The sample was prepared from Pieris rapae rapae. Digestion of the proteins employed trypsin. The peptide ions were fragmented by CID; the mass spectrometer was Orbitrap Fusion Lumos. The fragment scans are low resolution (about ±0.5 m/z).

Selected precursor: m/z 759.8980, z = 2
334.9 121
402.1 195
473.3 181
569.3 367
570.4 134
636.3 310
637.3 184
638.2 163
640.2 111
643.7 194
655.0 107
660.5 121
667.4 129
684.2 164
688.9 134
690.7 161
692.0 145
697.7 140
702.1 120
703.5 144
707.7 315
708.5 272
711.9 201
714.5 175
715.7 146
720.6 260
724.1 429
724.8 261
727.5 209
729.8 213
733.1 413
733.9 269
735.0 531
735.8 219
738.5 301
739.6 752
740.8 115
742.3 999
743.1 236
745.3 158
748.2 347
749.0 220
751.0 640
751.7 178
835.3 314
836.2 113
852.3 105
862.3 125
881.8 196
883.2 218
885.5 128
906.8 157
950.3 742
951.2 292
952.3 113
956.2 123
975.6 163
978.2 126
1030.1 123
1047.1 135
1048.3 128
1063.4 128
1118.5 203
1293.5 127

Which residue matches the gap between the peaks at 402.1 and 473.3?
They sit 71.2 apart, and that matches alanine (A) (residue mass 71.0).

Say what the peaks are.
y3 at 402.1; y4 at 473.3; y5 at 636.3; y7 at 835.3; y8 at 950.3; y9 at 1063.4; y12(2+) at 703.5; b5 at 569.3; b6 at 684.2; b8 at 883.2; p-H2O(2+) at 751.0; b5 iso1 at 570.4; y7 iso1 at 836.2; y8 iso1 at 951.2

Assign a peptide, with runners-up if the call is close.
* ILDNLDAQYAQVR 99%